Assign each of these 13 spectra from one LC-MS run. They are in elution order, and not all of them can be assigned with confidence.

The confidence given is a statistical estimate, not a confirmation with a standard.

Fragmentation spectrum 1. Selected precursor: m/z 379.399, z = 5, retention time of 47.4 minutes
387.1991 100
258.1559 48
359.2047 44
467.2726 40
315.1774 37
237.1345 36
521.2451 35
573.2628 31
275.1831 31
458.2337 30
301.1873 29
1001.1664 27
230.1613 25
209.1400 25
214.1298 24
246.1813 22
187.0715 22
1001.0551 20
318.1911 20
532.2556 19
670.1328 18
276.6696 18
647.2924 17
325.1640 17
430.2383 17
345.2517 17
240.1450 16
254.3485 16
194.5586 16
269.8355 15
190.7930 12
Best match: RTEADAEKDGHTVHVVK isolated at M+1, very likely
Modifications: none | Intensity explained: 53% | Bond coverage: 6 of 16 | Protein match: Proton transporting ATPase, E1-E2 family (CT1683, Q8KBU9) | Taxon: Chlorobaculum tepidum | Order not shown by the fragments: R1-T2, A6-H14, V16-K17
Peak assignments:
246.18,y2
345.25,y3
258.16,b2
387.20,b3
458.23,b4
573.26,b5
430.24,y8-NH3^2+
240.15,b2-H2O
647.29,b12-H2O^2+
230.16,a2
359.20,a3
187.07,internal AD
209.14,internal VH-CO
237.13,internal VH

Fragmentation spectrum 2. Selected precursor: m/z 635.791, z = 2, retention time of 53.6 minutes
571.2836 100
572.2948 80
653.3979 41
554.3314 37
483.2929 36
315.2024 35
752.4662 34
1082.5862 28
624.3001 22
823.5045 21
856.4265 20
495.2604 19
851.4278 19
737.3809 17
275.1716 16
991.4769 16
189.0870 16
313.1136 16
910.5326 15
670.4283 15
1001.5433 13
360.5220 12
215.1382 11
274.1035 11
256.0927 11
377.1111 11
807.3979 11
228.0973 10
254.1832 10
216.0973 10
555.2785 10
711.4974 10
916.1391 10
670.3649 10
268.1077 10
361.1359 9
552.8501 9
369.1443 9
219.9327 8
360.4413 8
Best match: TNGM[+15.9949]NLEGYGAK, very likely
Modifications: oxidation on M4 | Intensity explained: 14% | Bond coverage: 6 of 11 | Protein match: Toluene transport protein, putative (CT2230, Q8KAD3) | Taxon: Chlorobaculum tepidum | Order not shown by the fragments: T1-N2, G3-M4, G8-Y9, G10-K12
Peak assignments:
275.17,y3
495.26,y5
624.30,y6
737.38,y7
851.43,y8
216.10,b2
256.09,b3-NH3

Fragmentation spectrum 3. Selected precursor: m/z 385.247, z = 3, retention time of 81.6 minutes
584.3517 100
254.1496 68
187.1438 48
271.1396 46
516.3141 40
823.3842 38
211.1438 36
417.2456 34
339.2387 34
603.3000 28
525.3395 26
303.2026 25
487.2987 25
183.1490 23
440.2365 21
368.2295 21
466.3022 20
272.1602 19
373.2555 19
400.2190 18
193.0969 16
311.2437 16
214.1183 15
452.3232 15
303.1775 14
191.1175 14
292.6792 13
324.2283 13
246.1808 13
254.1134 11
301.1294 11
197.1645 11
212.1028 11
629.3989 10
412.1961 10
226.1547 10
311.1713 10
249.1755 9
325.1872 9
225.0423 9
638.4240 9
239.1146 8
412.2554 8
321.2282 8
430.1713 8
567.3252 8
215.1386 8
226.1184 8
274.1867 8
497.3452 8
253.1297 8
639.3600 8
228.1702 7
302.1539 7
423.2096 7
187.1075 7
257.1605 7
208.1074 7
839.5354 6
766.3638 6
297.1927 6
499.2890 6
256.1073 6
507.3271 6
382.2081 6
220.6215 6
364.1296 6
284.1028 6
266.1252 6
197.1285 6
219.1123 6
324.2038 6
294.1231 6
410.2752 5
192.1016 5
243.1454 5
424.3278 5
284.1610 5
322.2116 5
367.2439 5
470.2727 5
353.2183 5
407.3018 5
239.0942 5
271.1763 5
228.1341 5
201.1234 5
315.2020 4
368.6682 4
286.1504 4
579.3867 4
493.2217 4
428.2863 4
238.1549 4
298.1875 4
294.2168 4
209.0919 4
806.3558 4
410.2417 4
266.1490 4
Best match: SVKPLIVNGVK, near certain
Modifications: none | Intensity explained: 18% | Bond coverage: 8 of 10 | Protein match: Phosphate-binding protein (CT0895, Q8KDZ9) | Taxon: Chlorobaculum tepidum | Order not shown by the fragments: S1-V2, V10-K11
Peak assignments:
246.18,y2
303.20,y3
417.25,y4
516.31,y5
629.40,y6
839.54,y8
187.11,b2
315.20,b3
412.26,b4
525.34,b5
638.42,b6
228.17,y2-H2O
400.22,y4-NH3
499.29,y5-NH3
297.19,b3-H2O
507.33,b5-H2O
497.35,a5

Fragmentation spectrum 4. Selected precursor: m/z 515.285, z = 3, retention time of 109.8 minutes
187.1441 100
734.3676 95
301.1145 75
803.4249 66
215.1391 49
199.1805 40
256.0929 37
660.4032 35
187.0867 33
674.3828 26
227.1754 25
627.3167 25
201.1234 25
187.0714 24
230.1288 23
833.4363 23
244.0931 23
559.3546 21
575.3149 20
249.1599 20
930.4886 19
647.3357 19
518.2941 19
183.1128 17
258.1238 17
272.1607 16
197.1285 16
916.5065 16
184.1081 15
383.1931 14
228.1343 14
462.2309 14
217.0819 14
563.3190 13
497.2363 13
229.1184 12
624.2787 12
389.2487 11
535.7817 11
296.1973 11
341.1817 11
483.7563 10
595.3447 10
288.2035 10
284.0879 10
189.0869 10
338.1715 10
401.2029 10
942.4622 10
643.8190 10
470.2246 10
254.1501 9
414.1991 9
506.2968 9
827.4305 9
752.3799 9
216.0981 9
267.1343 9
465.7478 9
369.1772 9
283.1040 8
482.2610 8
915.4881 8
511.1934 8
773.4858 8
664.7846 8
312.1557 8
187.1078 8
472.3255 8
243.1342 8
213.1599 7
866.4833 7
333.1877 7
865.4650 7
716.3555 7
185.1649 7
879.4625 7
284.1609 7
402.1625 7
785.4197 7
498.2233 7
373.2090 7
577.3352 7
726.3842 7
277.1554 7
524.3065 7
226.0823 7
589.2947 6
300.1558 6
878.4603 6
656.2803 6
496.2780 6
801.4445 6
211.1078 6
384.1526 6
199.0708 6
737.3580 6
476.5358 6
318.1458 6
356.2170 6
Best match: EVVLTAPVSEETIR isolated at M+1, near certain
Modifications: none | Intensity explained: 17% | Bond coverage: 8 of 13 | Protein match: Fumarate hydratase class I (fumA, Q8KE57) | Taxon: Chlorobaculum tepidum | Order not shown by the fragments: E1-V2, V3-A6, I13-R14
Peak assignments:
288.20,y2
389.25,y3
518.29,y4
647.34,y5
734.37,y6
833.44,y7
930.49,y8
465.75,y8^2+
229.12,b2
716.36,y6-H2O
211.11,b2-H2O
524.31,b5-H2O
595.34,b6-H2O
201.12,a2

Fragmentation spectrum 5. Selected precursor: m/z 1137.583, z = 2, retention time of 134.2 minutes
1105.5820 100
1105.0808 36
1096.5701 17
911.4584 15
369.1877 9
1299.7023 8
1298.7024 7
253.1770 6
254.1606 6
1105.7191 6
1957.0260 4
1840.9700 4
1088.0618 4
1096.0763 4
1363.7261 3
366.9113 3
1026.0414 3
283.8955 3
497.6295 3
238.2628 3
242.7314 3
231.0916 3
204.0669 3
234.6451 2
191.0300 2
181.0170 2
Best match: RPDLNSIDLEGATQM[+15.9949]VIGTAR isolated at M+1, toss-up
Peak assignments:
254.16,b2
369.19,b3
911.46,b8
1298.70,y13-CH4SO
1840.97,y18-CH4SO
1105.08,p-CH4SO^2+
1105.58,p-CH4SO^2+ M+1
1299.70,y13-CH4SO M+1

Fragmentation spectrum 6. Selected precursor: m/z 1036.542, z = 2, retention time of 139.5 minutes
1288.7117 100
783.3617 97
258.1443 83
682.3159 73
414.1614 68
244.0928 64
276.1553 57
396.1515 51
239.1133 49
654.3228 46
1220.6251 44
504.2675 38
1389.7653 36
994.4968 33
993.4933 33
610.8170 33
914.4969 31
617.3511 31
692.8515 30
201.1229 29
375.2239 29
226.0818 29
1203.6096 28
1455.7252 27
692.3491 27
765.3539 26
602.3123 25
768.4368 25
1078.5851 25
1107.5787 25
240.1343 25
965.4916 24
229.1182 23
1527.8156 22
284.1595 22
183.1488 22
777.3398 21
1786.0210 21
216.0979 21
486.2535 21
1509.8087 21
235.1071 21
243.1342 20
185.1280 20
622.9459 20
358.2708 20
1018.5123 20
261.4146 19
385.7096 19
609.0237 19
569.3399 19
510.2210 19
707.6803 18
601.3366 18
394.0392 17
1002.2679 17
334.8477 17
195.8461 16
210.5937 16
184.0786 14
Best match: NETSLHTPILNYALEVEK isolated at M+1, near certain
Modifications: none | Intensity explained: 69% | Bond coverage: 11 of 17 | Protein match: Citrate lyase, subunit2 (CT1088, Q8KDG2) | Taxon: Chlorobaculum tepidum | Order not shown by the fragments: N1-E2, T3-H6, P8-I9, E17-K18
Peak assignments:
276.16,y2
375.22,y3
504.27,y4
617.35,y5
965.49,y8
1078.59,y9
1288.71,y11
1389.77,y12
914.50,y16^2+
244.09,b2
682.32,b6
783.36,b7
993.49,b9
1220.63,b11
610.82,b11^2+
692.35,b12^2+
258.14,y2-H2O
486.25,y4-H2O
226.08,b2-H2O
414.16,b4-H2O
765.35,b7-H2O
1203.61,b11-NH3
216.10,a2
654.32,a6
185.13,internal AL
201.12,internal SL
229.12,internal EV
235.11,internal YA
239.11,internal HT
243.13,internal LE
601.34,internal PILNY
692.85,b12^2+ M+1
994.50,b9 M+1

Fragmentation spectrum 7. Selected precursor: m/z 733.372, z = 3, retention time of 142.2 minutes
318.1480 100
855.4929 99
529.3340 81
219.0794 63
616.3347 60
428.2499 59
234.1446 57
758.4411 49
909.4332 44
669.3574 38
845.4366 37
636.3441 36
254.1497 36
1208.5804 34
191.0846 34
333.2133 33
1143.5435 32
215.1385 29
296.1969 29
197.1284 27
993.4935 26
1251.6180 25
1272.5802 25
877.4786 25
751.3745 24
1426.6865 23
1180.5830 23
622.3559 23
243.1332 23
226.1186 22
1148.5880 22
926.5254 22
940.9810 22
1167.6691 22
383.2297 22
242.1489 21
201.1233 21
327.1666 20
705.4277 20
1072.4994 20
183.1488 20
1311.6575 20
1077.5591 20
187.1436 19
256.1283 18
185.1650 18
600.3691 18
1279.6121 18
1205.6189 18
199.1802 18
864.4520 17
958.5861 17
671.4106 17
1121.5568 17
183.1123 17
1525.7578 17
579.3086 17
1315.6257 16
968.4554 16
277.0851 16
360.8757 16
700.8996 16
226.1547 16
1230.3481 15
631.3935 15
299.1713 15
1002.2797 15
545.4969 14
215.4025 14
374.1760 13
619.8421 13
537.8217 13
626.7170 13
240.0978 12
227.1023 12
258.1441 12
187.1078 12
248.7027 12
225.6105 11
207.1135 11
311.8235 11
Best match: M[+15.9949]AVIELVDYAEAPSAAPVVSK with a sodium ion in place of a proton (+21.982 Da); the site is not settled, very likely
Protein match: Large ribosomal subunit protein bL17 (rplQ, Q8KAJ9) | Taxon: Chlorobaculum tepidum
Peak assignments:
234.14,y2
333.21,y3
529.33,y5
600.37,y6
671.41,y7
758.44,y8
855.49,y9
428.25,y9^2+
926.53,y10
1077.56,y11
1148.59,y12
1311.66,y13
1426.69,y14
1525.76,y15
940.98,y18^2+
219.08,b2
318.15,b3
1121.56,b10
1272.58,b11
254.15,b3-CH4SO
1208.58,b11-CH4SO
1279.61,b12-CH4SO
191.08,a2
256.13,internal APS
296.20,internal PVV
327.17,internal APSA
383.23,internal PVVS

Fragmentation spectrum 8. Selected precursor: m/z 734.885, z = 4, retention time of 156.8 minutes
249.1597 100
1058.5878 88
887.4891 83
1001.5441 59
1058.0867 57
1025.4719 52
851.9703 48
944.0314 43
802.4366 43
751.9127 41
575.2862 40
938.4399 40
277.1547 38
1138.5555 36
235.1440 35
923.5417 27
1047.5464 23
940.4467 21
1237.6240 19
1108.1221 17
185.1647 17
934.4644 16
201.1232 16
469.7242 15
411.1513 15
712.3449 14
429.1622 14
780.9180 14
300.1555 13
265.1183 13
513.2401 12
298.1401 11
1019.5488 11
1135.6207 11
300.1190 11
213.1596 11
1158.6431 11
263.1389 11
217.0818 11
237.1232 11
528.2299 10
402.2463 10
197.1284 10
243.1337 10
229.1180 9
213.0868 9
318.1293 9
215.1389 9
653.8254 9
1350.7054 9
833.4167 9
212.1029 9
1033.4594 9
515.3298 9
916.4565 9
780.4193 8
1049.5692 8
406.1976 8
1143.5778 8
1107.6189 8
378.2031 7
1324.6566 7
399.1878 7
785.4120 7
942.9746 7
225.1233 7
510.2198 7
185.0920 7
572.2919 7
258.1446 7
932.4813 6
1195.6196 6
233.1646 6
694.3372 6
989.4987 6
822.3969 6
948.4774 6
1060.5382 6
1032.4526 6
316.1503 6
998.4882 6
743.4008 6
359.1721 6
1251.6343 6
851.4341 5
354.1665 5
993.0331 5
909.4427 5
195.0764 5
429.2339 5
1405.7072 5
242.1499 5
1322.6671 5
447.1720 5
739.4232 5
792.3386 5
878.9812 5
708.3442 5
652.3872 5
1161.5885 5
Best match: VYTTRPDTLFGATYLVISPEHPMAEK, very likely
Modifications: none | Intensity explained: 25% | Bond coverage: 13 of 25 | Protein match: Leucine--tRNA ligase (leuS, Q8KBY2) | Taxon: Chlorobaculum tepidum | Order not shown by the fragments: V1-Y2, T3-D7, F10-G11, T13-Y14, P19-E20, P22-K26
Peak assignments:
575.29,y5
712.34,y6
938.44,y8
469.72,y8^2+
1025.47,y9
513.24,y9^2+
1138.56,y10
1237.62,y11
1350.71,y12
263.14,b2
833.42,b7
934.46,b8
1047.55,b9
1251.63,b11
1322.67,b12
258.14,y2-H2O
694.34,y6-H2O
916.46,b8-H2O
1405.71,b13-H2O
235.14,a2
1019.55,a9
378.20,internal TYL

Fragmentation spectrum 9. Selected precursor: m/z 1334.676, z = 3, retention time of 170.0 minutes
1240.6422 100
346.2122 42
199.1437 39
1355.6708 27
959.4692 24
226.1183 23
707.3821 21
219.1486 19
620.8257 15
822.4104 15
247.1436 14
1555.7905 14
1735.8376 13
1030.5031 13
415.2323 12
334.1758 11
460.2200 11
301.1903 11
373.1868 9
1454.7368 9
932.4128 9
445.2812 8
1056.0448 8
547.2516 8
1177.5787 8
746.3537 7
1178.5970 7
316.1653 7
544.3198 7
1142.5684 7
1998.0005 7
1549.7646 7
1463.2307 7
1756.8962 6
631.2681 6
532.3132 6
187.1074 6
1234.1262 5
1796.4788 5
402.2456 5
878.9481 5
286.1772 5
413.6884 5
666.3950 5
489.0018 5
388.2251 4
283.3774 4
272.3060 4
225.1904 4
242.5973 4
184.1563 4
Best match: VVFVSPQFSSAQADAIAGDIGGQTVTVDPLAHDYAANLR isolated at M+1, likely; else VVFVSPQFSSAQ[+0.9840]ADAIAGDIGGQTVTVDPLAHDYAANLR, long shot
Protein match: Adhesion protein, putative (CT2106, Q8KAQ0) | Taxon: Chlorobaculum tepidum
Peak assignments for the first candidate:
402.25,y3
544.32,y5
707.38,y6
822.41,y7
959.47,y8
1030.50,y9
1240.64,y11
620.83,y11^2+
1355.67,y12
1454.74,y13
1555.79,y14
1998.00,y19
1056.04,y20^2+
1177.58,y23^2+
1234.13,y24^2+
199.14,b2
346.21,b3
445.28,b4
532.31,b5
187.11,internal VS
219.15,internal VF-CO
226.12,internal PQ
247.14,internal VF
316.17,internal FVS-H2O
334.18,internal FVS
373.19,internal PQF
460.22,internal SPQF
547.25,internal PQFSS

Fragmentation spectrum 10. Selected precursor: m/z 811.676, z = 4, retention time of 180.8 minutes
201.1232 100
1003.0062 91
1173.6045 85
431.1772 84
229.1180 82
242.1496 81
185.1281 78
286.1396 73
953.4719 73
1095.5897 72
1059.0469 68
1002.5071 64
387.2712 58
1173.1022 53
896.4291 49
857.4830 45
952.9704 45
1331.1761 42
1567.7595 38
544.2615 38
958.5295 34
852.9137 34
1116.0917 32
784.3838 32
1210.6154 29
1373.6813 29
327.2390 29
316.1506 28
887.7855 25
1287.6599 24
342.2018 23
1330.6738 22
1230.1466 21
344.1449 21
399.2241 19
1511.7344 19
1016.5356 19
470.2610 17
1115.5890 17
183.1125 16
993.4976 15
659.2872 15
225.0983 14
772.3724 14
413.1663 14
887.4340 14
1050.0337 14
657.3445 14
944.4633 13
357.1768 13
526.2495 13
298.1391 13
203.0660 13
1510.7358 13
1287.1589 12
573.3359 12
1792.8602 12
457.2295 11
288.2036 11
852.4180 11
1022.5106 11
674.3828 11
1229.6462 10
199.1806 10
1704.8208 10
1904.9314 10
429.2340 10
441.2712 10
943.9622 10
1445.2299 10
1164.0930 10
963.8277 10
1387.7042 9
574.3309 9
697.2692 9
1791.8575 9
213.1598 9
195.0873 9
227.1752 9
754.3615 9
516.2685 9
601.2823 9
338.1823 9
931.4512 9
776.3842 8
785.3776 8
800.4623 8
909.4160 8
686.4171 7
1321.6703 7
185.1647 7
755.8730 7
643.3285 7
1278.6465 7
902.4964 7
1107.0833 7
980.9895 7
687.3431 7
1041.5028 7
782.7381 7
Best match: ALGIDLSDIDIIVLSHGHYDHTGNLADVLR isolated at M+1, near certain
Modifications: none | Intensity explained: 84% | Bond coverage: 25 of 29 | Protein match: Metallo-beta-lactamase domain-containing protein (CT0187, Q8KFY3) | Taxon: Chlorobaculum tepidum | Order not shown by the fragments: A1-L2, I4-D5, A26-D27, L29-R30
Peak assignments:
288.20,y2
387.27,y3
573.34,y5
686.42,y6
800.46,y7
857.48,y8
958.53,y9
1095.59,y10
1210.62,y11
1373.68,y12
687.34,y12^2+
1510.74,y13
755.87,y13^2+
1567.76,y14
784.38,y14^2+
1704.82,y15
852.91,y15^2+
1791.86,y16
896.43,y16^2+
1904.93,y17
952.97,y17^2+
1002.51,y18^2+
1059.05,y19^2+
1115.59,y20^2+
1173.10,y21^2+
1229.65,y22^2+
1287.16,y23^2+
1330.67,y24^2+
185.13,b2
242.15,b3
470.26,b5
943.96,y17-H2O^2+
944.46,y17-NH3^2+
993.50,y18-H2O^2+
1050.03,y19-H2O^2+
1107.08,y20-NH3^2+
1164.09,y21-H2O^2+
1278.65,y23-NH3^2+
1321.67,y24-H2O^2+
183.11,internal LS-H2O
185.16,internal IV-CO
195.09,internal HG
199.18,internal II-CO
201.12,internal LS
203.07,internal SD
213.16,internal IV
225.10,internal SH
227.18,internal II
229.12,internal ID
286.14,internal GID
298.14,internal DLS-H2O
316.15,internal DLS
338.18,internal LSH
342.20,internal IDL
344.14,internal DID
399.22,internal LGID
429.23,internal IDLS
431.18,internal DLSD
441.27,internal DIIV
457.23,internal DIDI
953.47,y17^2+ M+1
1003.01,y18^2+ M+1
1116.09,y20^2+ M+1
1173.60,y21^2+ M+1
1230.15,y22^2+ M+1
1287.66,y23^2+ M+1
1331.18,y24^2+ M+1
1511.73,y13 M+1
1792.86,y16 M+1

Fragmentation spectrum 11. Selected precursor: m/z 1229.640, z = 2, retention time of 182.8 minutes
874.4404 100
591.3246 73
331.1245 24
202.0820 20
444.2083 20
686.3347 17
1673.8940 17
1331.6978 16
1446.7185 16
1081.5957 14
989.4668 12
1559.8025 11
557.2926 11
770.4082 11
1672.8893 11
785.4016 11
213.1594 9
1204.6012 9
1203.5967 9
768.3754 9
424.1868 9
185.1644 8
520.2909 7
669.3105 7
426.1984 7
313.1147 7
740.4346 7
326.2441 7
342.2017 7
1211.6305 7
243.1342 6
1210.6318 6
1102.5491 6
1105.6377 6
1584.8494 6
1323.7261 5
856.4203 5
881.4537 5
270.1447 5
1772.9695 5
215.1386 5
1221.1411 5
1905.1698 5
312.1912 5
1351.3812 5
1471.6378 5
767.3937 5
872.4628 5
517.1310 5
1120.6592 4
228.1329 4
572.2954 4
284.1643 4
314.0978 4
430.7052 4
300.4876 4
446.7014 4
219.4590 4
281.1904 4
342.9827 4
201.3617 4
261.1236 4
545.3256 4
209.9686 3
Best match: NSEILEVLIDKTLDPADAPTFR isolated at M+1, very likely
Modifications: none | Intensity explained: 74% | Bond coverage: 15 of 21 | Protein match: Pyruvate, phosphate dikinase (ppd, Q8KBV0) | Taxon: Chlorobaculum tepidum | Order not shown by the fragments: N1-S2, P15-D17, P19-R22
Peak assignments:
520.29,y4
591.32,y5
874.44,y8
989.47,y9
1102.55,y10
1203.60,y11
1331.70,y12
1446.72,y13
1559.80,y14
1672.89,y15
202.08,b2
331.12,b3
444.21,b4
557.29,b5
686.33,b6
785.40,b7
313.11,b3-H2O
314.10,b3-NH3
426.20,b4-H2O
669.31,b6-NH3
767.39,b7-H2O
768.38,b7-NH3
881.45,b8-NH3
185.16,internal VL-CO
213.16,internal VL
215.14,internal TL
243.13,internal EI
270.14,internal APT
326.24,internal VLI
342.20,internal LEV
1204.60,y11 M+1
1673.89,y15 M+1

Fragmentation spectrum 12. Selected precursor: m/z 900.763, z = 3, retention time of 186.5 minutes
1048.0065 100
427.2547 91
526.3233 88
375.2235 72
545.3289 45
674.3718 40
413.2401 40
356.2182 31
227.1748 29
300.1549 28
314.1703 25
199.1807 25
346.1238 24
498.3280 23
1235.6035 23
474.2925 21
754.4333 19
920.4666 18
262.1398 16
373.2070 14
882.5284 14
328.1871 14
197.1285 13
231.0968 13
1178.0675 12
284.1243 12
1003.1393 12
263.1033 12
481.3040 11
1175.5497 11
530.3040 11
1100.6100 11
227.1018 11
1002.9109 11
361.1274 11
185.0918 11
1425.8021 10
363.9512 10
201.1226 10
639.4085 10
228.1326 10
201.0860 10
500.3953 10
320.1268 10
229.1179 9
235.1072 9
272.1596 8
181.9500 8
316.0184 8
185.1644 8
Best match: TEDFLPVLEAAVEAGTDNFEIGGGAR and a sodium ion in place of a proton (+21.982 Da), position not fixed by the fragments, toss-up
Peak assignments:
530.30,y6
920.47,y9
1048.01,y21^2+
1178.07,y23^2+
1235.60,y24^2+
231.10,b2
346.12,b3
1175.55,y12-H2O

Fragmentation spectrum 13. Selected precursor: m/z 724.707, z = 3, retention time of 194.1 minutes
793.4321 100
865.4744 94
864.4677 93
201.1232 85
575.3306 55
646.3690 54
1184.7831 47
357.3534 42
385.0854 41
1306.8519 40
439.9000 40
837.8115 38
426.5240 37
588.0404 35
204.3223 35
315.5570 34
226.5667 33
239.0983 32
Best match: SLTPENLTAFTMAFATWIR isolated at M+2, very likely
Modifications: none | Intensity explained: 51% | Bond coverage: 5 of 18 | Protein match: Phosphoglucomutase/phosphomannomutase family protein (CT0260, Q8KFR2) | Taxon: Chlorobaculum tepidum | Order not shown by the fragments: S1-L2, T3-M12, T16-R19
Peak assignments:
575.33,y4
646.37,y5
793.43,y6
864.47,y7
201.12,b2
865.47,y7 M+1

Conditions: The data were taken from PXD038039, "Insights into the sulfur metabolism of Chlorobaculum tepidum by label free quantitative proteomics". Species of origin: Chlorobaculum tepidum TLS. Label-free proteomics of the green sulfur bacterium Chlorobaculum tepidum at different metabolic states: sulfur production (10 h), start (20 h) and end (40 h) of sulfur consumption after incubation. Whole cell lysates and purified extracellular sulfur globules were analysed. Sample details: material: whole cell lysate; time: 20 hours post incubation. For digestion, trypsin was used. Fragmented using HCD.